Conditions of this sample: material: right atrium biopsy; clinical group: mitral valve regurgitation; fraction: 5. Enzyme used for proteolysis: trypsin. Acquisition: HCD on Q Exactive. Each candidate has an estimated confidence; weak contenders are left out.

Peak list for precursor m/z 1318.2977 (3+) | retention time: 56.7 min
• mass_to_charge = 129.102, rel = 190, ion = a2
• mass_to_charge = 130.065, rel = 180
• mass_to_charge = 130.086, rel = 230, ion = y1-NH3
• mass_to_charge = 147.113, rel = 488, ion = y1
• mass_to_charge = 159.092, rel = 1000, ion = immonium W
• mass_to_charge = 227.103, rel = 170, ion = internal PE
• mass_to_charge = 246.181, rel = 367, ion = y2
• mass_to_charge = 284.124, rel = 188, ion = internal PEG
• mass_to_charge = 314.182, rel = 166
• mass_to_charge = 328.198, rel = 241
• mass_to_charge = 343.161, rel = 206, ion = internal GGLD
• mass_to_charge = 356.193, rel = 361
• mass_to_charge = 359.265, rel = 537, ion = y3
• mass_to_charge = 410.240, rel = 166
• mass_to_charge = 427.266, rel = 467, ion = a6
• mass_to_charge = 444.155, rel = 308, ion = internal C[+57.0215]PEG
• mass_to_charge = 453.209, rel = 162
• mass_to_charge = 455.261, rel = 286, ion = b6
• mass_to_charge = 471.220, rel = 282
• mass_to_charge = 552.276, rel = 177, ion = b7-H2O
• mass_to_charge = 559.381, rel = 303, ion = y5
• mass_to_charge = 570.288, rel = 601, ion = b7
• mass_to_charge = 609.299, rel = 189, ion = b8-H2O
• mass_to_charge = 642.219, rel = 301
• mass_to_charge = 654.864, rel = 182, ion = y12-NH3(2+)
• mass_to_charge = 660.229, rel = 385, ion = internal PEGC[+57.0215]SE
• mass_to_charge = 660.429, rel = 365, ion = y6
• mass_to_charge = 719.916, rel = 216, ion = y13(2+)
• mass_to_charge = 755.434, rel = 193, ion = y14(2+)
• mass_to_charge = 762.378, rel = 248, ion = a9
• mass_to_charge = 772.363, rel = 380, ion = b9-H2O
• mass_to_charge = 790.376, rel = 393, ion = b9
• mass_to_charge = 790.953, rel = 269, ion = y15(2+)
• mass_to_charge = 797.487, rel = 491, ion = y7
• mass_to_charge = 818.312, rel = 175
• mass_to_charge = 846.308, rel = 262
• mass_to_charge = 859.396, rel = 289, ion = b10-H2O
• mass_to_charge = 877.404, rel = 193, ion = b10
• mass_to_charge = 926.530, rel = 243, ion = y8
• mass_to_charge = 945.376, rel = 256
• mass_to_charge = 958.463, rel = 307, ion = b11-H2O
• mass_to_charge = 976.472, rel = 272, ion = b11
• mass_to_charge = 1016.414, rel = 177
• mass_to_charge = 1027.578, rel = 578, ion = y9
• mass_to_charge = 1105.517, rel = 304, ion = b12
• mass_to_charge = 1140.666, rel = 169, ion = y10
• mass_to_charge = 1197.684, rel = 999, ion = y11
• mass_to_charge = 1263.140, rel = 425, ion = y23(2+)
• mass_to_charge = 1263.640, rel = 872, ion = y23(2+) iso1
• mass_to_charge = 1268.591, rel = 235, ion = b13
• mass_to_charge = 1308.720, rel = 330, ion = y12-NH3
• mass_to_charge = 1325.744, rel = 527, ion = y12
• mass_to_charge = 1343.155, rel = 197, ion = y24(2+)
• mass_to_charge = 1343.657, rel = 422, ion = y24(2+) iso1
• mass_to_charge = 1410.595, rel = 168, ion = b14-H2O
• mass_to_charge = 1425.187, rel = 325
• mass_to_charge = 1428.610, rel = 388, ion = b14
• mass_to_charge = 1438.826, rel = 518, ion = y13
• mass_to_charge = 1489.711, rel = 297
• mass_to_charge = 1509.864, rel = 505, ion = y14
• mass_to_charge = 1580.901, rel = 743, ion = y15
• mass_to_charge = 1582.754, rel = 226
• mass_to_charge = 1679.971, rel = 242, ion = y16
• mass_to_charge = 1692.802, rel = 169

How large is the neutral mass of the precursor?
3951.871 Da; that is (m/z − 1.00728) times 3.

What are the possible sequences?
VGAGGLDGYSVEYC[+57.0215]PEGC[+57.0215]SEWVAALQGLTEHTSILVK, 98%

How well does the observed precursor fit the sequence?
A theoretical m/z of 1318.2959 puts the error at +1.4 ppm.

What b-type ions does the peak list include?
b6, b7, b9, b10, b11, b12, b13 and b14.

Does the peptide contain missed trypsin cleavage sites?
No, none.